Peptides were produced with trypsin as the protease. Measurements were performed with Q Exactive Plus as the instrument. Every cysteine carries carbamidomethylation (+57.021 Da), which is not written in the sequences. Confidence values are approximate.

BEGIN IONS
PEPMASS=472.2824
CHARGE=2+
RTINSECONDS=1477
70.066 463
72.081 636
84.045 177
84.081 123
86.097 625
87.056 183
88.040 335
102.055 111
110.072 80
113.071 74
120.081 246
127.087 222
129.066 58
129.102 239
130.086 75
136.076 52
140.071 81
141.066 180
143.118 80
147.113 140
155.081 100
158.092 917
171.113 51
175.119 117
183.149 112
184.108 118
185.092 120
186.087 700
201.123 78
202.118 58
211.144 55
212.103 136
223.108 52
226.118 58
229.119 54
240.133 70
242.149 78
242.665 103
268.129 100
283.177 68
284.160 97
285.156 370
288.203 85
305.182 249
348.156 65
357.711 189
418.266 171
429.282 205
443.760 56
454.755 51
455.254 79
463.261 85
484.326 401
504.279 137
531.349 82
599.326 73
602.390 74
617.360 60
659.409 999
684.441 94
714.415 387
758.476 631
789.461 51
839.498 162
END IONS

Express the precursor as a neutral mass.
First m/z − 1.00728, then × 2: 942.550 Da.

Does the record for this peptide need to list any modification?
No modification to report.

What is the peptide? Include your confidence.
NAVGAIIGTK, high

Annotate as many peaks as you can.
y1: 147.113
y3: 305.182
y4: 418.266
y5: 531.349
y6: 602.390
y7: 659.409
y8: 758.476
b2: 186.087
b3: 285.156
y1-H2O: 129.102
y1-NH3: 130.086
b3-NH3: 268.129
a1: 87.056
a2: 158.092
internal GA: 129.066
internal AV-CO: 143.118
internal AV: 171.113
internal GAI: 242.149
imm(V): 72.081
imm(K-NH3): 84.081
imm(L/I): 86.097

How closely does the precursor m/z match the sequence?
That is an error of +0.4 ppm, since the calculated m/z is 472.2822.

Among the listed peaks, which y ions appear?
y1, y3, y4, y5, y6, y7 and y8.

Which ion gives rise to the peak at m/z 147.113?
m/z 147.113 is due to y1, that is, the last residue (K), charge 1+.

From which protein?
IGF-II mRNA-binding protein (NEZAVI_LOCUS5128, A0A9P0H3Q6), residues 379 to 388.